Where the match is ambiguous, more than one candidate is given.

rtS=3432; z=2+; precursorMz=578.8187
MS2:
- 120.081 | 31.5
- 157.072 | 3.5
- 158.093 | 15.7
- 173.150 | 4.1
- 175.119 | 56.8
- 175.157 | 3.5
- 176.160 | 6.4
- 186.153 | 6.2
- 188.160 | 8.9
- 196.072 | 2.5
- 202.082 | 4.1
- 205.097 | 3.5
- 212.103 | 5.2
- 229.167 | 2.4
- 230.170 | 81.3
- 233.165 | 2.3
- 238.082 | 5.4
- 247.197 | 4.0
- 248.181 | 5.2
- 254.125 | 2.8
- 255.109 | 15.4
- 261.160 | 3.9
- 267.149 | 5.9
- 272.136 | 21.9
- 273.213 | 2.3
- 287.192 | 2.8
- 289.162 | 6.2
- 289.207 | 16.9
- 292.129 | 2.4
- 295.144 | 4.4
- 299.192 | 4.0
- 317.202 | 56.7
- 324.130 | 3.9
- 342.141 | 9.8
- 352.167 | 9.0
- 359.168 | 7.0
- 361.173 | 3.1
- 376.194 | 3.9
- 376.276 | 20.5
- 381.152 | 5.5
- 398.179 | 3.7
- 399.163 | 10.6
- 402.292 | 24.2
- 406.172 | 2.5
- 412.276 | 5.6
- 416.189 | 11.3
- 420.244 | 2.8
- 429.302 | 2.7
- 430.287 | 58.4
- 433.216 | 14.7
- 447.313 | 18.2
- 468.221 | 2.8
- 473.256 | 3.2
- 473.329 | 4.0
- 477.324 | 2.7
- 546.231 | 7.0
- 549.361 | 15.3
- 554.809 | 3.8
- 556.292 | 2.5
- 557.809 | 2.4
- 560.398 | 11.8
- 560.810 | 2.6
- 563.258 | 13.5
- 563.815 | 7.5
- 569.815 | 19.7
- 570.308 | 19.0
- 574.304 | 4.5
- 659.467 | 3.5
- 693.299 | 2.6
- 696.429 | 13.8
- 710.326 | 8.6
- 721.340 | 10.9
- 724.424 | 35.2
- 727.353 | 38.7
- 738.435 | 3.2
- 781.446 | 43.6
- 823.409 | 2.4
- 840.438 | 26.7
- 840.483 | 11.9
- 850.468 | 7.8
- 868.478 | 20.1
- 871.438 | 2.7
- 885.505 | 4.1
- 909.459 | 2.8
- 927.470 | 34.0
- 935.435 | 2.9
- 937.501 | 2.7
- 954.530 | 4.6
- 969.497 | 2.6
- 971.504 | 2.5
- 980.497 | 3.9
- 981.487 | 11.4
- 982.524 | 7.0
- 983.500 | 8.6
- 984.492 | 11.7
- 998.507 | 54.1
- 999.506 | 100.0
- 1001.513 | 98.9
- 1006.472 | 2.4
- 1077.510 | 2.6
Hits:
1. [+229.1629]-SIFFGSNR	99%
Mods: a TMT 6/10/11-plex tag on the N-terminus; Elemental formula: C50[13C]4H82N13[15N]O14; Explained intensity: 56%; Residues the ladder does not order: none
Marked peaks: {"230.17": "tag ion", "430.29": "b2", "175.12": "y1", "317.20": "b1", "781.45": "b5", "727.35": "y6", "724.42": "b4", "120.08": "imm(F)", "840.44": "y7", "402.29": "a2", "272.14": "y2-NH3", "868.48": "b6", "569.82": "prec-H2O 2+", "570.31": "prec-NH3 2+", "289.21": "a1", "158.09": "y1-NH3", "549.36": "a3", "433.22": "y4", "696.43": "a4", "563.26": "y5-NH3", "840.48": "a6", "416.19": "y4-NH3", "352.17": "internal FFG", "710.33": "y6-NH3", "850.47": "b6-H2O", "982.52": "b7", "359.17": "y3-NH3", "289.16": "y2", "267.15": "internal FF-CO", "412.28": "b2-H2O", "954.53": "a7", "295.14": "internal FF", "202.08": "internal SN", "376.19": "y3", "261.16": "internal IF", "205.10": "internal FG", "406.17": "internal FGSN", "292.13": "internal FGS", "823.41": "y7-NH3", "233.17": "internal IF-CO"}

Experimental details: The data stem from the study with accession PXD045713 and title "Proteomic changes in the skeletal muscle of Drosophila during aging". The sample is from Drosophila melanogaster. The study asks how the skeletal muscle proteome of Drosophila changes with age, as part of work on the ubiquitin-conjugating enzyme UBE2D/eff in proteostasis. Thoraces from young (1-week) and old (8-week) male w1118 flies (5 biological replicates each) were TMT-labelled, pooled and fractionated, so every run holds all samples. Conditions of this sample: run type: fraction series; strain: w1118; material: thorax (skeletal muscle), male; mixed conditions: age 1 week and 8 weeks; fraction: 15. Proteolysis: trypsin. Instrument: Orbitrap Fusion (fragmentation by HCD).